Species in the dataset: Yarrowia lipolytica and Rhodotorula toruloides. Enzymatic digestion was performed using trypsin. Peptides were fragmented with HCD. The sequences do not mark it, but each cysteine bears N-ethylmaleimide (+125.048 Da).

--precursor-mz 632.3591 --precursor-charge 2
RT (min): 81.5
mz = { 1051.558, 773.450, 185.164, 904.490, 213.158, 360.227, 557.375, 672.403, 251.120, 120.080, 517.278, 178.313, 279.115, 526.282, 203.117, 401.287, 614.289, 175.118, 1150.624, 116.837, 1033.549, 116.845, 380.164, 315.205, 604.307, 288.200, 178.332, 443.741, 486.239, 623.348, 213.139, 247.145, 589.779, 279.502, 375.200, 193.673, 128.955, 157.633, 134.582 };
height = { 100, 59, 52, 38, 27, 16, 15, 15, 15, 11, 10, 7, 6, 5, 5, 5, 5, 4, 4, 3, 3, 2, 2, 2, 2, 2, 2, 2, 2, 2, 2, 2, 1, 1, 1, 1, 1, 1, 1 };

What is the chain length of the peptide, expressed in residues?
11 residues in total.

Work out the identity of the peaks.
imm. F = 120.080 | y1 = 175.118 | a2 = 185.164 | b2 = 213.158 | internal-VF = 247.145 | internal-FM-CO = 251.120 | internal-FM = 279.115 | y2 = 288.200 | b3 = 360.227 | internal-FMT = 380.164 | y3 = 401.287 | y8-H2O²⁺ = 443.741 | y9-H2O²⁺ = 517.278 | y9²⁺ = 526.282 | y5 = 557.375 | precursor-H2O²⁺ = 623.348 | y6 = 672.403 | y7 = 773.450 | y8 = 904.490 | y9-H2O = 1033.549 | y9 = 1051.558 | y10 = 1150.624

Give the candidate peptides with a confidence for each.
LVFMTDGVLLR
Certainty: 99%

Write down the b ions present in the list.
b2 and b3.

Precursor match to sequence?
Expected m/z 632.3601; deviation -1.6 ppm.

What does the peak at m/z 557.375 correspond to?
The annotation at m/z 557.375 is y5, which stands for the last 5 residues (GVLLR), charge 1+.

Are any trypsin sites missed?
Missed cleavages: none.